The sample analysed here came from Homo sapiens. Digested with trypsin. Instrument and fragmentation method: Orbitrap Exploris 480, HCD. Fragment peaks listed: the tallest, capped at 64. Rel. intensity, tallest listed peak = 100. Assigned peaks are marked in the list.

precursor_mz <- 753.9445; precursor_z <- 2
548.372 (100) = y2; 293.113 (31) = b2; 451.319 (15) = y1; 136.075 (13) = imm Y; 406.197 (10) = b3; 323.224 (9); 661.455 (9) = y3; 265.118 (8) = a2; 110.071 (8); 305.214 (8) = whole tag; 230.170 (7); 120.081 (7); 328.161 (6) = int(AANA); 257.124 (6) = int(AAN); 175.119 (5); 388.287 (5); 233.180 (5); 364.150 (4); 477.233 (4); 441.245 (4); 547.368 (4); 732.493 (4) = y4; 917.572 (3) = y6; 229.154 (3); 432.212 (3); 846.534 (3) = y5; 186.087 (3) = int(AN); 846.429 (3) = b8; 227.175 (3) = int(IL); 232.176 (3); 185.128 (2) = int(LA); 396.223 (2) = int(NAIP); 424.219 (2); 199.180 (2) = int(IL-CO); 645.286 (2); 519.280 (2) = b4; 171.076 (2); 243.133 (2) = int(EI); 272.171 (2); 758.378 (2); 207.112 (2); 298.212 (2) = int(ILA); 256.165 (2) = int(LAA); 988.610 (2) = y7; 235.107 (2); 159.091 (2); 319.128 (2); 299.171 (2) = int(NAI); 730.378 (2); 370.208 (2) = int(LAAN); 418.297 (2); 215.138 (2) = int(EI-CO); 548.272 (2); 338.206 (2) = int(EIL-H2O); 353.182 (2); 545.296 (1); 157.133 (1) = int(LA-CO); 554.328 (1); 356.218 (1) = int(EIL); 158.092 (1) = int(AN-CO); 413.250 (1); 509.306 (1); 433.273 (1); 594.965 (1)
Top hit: YEILAANAIPK(tmtpro) 99%
PTMs: a TMTpro tag on K11
Molecular formula: C64[13C]7H116N14[15N]2O19
Precursor mass error: -2.2 ppm
Explained intensity: 71%
Bond coverage: 9 of 10
Source protein: Myosin-11 (MYH11, P35749)
Species: Homo sapiens
Observed mass: 1505.874 Da